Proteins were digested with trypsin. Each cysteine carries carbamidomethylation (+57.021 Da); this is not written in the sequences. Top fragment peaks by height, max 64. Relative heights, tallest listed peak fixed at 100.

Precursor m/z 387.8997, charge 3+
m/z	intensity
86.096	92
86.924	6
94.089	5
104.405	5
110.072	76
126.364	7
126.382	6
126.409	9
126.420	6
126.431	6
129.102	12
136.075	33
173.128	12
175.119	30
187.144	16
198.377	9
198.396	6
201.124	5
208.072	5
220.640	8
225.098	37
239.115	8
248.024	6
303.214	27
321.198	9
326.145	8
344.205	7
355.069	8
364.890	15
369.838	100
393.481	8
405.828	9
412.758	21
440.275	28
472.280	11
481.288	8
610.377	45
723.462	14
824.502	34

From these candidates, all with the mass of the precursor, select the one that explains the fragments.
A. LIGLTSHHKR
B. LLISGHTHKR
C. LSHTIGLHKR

Which one? C, LSHTIGLHKR.

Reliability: near certain, 99%
Fragment annotation:
86.096  Imm-L/I
110.072  Imm-H
173.128  a2
175.119  y1
201.124  b2
220.640  y3++
225.098  int(SH)
239.115  int(HT)
303.214  y2
326.145  int(SHT)
412.758  y7++
440.275  y3
472.280  y8-H2O++
481.288  y8++
610.377  y5
723.462  y6
824.502  y7